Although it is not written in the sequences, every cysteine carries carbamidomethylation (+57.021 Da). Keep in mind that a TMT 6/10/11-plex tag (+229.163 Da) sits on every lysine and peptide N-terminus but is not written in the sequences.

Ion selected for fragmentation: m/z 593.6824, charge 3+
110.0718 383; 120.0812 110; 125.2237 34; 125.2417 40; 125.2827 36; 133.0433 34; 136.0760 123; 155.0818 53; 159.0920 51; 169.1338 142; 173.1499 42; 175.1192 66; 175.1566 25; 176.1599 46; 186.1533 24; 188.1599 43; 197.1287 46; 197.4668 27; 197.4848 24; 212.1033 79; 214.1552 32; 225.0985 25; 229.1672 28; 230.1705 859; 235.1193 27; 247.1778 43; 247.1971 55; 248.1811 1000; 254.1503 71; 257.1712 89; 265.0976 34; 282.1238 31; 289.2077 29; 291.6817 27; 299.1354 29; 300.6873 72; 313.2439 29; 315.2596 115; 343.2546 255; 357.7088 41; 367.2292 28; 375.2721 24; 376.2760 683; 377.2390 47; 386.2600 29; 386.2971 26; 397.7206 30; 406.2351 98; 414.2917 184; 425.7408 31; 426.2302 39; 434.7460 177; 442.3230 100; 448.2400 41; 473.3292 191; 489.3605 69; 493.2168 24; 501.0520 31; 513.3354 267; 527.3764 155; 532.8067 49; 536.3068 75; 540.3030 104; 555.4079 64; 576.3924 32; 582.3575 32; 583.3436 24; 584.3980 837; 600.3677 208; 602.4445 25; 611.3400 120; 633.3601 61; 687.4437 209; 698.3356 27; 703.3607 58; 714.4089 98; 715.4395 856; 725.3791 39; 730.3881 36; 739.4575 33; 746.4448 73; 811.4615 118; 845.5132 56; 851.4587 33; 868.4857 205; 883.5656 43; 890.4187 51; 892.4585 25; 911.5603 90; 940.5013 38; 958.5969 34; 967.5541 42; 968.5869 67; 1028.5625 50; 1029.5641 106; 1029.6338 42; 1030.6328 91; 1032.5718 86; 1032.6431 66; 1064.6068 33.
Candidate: IALGMPVGPNSHK
Certainty: 0.99
Could also be: n/a
Calculated monoisotopic mass: 1778.0279 Da
Backbone bonds with an ion: 12 of 12
Protein: Splicing factor 3b, subunit 2 (SF3B2, A0A8C5FNX0)
Observed mass: 1778.025 Da
Assignments:
110.07  immonium H
155.08  internal GP
169.13  internal PV-CO
197.13  internal PV
212.10  internal PN
225.10  internal SH
230.17  intact tag
254.15  internal PVG
257.17  y2++
291.68  y3-H2O++
299.14  internal PNS
300.69  y3++
315.26  a1
343.25  b1
357.71  y4++
376.28  y1
386.30  a2
397.72  y5-NH3++
406.24  y5++
414.29  b2
425.74  y6-H2O++
426.23  y6-NH3++
434.75  y6++
513.34  y2
527.38  b3
532.81  y8++
582.36  y3-H2O
583.34  y3-NH3
584.40  b4
600.37  y3
687.44  a5
714.41  y4
715.44  b5
811.46  y5
851.46  y6-NH3
868.49  y6
883.57  a7
911.56  b7
967.55  y7
968.59  b8
1064.61  y8

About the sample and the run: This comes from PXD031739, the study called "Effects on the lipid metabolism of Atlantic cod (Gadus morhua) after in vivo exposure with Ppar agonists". Taxon: Gadus morhua. Juvenile male Atlantic cod were injected with the Ppar agonists WY-14,643 or GW501516 at low and high dose, or with solvent control. Liver proteomics with TMT 10-plex labelling was used to study effects on lipid metabolism. Liver lysed in urea, trypsin digested, TMT 10-plex labelled, high-pH reversed-phase fractionated into 8 fractions, 2-hour nano-LC gradient, Q Exactive HF. Experimental condition: material: liver. Enzymatic digestion was performed using trypsin. The fragmentation method was HCD.